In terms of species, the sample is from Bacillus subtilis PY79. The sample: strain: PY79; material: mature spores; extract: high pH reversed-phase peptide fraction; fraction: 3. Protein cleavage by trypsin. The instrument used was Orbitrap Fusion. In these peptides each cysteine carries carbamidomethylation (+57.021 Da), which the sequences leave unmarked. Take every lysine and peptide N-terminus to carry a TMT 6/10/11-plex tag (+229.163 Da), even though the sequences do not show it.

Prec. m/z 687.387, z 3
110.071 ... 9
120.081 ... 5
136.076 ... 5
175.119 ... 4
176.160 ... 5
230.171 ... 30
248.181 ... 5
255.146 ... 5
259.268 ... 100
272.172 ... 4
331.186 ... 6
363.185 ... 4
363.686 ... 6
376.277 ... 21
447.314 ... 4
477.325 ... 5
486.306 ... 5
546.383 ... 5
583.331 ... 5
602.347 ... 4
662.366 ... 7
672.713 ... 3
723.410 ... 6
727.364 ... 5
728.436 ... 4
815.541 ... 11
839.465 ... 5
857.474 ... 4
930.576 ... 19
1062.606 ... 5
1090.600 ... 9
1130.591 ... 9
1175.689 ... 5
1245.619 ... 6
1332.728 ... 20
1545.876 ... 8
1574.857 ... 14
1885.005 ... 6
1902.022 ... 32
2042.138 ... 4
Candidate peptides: {"IKDDCIELELTPR": 0.50, "IKDDCLELELTPR": 0.50}
The sequence fits with Ile and with Leu.
Identified fragments (top candidate): [(230.171, "whole tag"), (1332.728, "b7"), (930.576, "b4"), (1574.857, "b9"), (815.541, "b3"), (1090.600, "b5"), (1130.591, "y9"), (723.410, "b8++"), (1245.619, "y10"), (486.306, "y4"), (255.146, "y2-NH3"), (1062.606, "a5"), (839.465, "y7-H2O"), (728.436, "y6"), (175.119, "y1"), (602.347, "b6++"), (272.172, "y2"), (857.474, "y7")]